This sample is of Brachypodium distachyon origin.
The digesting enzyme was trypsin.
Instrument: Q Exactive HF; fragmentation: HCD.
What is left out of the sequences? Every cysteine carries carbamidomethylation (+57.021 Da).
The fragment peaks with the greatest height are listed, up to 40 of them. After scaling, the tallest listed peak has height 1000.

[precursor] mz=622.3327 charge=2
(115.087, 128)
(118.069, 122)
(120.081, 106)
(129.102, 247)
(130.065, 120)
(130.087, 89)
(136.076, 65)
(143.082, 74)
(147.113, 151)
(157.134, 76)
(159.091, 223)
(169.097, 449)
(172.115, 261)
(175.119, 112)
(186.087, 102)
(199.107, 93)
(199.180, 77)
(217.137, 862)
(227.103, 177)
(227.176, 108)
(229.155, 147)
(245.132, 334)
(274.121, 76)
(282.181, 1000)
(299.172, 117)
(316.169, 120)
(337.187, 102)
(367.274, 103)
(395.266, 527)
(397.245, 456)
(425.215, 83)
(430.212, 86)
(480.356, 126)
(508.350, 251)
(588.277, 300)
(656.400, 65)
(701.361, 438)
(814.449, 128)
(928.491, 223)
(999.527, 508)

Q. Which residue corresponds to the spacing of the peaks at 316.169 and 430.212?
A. Here the gap is 114.043, a match for asparagine (N) with its residue mass of 114.043.

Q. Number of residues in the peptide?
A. 10 amino acid residues.

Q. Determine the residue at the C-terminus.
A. R (arginine).

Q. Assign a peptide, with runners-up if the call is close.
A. MLANILYSYR (confidence 99%)

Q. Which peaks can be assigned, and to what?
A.
175.12: y1
425.22: y3
588.28: y4
701.36: y5
814.45: y6
928.49: y7
999.53: y8
245.13: b2
316.17: b3
430.21: b4
217.14: a2
299.17: internal LAN
136.08: Y immonium

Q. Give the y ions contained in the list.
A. y1, y3, y4, y5, y6, y7 and y8.

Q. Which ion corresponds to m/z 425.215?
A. Assignment for m/z 425.215: y3, i.e. the last 3 residues (SYR), charge 1+.

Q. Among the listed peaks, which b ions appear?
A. b2, b3 and b4.

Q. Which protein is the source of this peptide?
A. Proteasome subunit beta (LOC100836232, I1H0Z3), residues 140 to 149.